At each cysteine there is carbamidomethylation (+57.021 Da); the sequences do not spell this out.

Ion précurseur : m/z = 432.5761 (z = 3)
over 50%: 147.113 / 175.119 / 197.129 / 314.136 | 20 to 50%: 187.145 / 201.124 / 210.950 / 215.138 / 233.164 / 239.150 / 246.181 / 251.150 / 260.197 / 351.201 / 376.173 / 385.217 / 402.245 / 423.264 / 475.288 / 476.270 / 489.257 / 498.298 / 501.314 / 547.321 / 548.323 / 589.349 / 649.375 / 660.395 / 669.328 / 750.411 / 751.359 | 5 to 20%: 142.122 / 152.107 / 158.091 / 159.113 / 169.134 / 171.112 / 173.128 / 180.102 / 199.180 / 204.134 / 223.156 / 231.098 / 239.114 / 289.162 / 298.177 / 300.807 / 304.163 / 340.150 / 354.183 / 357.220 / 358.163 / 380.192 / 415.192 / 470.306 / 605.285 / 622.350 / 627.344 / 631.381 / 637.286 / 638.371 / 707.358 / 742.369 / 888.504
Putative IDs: {"HTHLFALTEVK": 0.99}
Modified residues: none
Elemental formula: C60H94N16O16
Calculated monoisotopic mass: 1294.7034 Da
Mass error: +2.4 ppm
Intensity explained: 22%
Cleavages seen: 8 of 10
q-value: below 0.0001
Observed mass: 1294.706 Da
Residues whose order the peaks leave open: H1-T2, T8-E9
Interpreted peaks:
147.113,y1
246.181,y2
376.173,b3
489.257,b4
660.395,y6
476.270,y4
589.349,y5
239.114,b2
354.183,b6 2+
358.163,b3-H2O
707.358,b6
Apparently also in the isolation window: VRELEDMYLK, charge 3, m/z 432.56; its peaks: y2 260.197, b3 385.217, b5 627.344, y5 669.328, b6 742.369

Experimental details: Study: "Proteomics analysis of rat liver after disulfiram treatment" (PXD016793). Source species: Rattus norvegicus. Conditions of this sample: strain: Sprague-Dawley; material: liver; treatment: disulfiram; dose: 100 mg/kg body weight; medium: standard diet; time: 12 weeks. The protease used was trypsin. The peptide ions were fragmented by HCD; the mass spectrometer was Q Exactive.